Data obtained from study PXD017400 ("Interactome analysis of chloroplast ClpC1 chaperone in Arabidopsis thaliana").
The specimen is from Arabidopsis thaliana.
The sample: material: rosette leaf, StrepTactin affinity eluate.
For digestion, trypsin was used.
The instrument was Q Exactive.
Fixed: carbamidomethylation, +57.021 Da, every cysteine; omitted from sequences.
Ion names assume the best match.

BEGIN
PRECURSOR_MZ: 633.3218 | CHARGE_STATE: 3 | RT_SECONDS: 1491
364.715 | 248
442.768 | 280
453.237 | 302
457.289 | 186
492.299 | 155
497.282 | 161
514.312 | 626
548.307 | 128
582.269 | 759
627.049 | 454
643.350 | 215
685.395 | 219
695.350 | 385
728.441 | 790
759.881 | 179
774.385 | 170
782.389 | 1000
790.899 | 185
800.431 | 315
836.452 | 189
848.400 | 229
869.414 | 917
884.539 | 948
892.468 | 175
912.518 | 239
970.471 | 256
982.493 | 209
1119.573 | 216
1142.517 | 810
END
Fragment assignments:
582.269  y4
695.350  y5 +L
782.389  y6 +S
869.414  y7 +S
970.471  y8 +T
1142.517  y10 +GD
643.350  b6
Assignment: LMKAQALGDTSSLEFMR
Probability: 0.90
Other candidates: none found
PTMs: none
Molecular formula: C81H136N22O26S2
Theoretical neutral mass: 1896.9438 Da
Precursor error: -0.1 ppm
Share of listed intensity explained: 40%
Bond coverage: 7 of 16
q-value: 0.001
Measured neutral mass: 1896.944 Da